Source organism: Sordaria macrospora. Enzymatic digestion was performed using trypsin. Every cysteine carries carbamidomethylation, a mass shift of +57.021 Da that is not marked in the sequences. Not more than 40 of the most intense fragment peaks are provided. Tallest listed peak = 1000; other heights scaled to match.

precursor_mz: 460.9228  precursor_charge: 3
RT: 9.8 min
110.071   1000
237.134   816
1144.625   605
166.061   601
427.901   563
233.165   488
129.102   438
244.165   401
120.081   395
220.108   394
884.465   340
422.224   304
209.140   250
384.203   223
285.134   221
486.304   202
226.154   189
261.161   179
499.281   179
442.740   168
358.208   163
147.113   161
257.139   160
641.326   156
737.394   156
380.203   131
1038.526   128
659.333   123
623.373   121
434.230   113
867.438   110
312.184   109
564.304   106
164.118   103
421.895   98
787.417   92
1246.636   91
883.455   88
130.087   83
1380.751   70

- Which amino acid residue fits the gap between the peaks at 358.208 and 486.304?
  Gap of 128.096 observed, consistent with residue mass 128.095 for lysine (K).

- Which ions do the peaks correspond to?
  147.113 y1 +K | 244.165 y2 +P | 358.208 y3 +N | 486.304 y4 +K | 312.184 y5++ +H | 884.465 y7 +FN | 442.740 y7++ | 499.281 y8++ +I | 1144.625 y9 +F | 427.901 y10+++ +H | 237.134 b2 +VH | 384.203 b3 +F | 129.102 y1-H2O | 130.087 y1-NH3 | 226.154 y2-H2O | 867.438 y7-NH3 | 434.230 y7-NH3++ | 564.304 y9-NH3++ | 209.140 a2 | 1380.751 parent | 233.165 internal FI-CO | 257.139 internal HF-CO | 261.161 internal FI | 285.134 internal HF | 380.203 internal NHK | 110.071 imm. H | 120.081 imm. F

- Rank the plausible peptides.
  VHFIFNHKNPK
Confidence: very strong, 99%
Close rivals: none in contention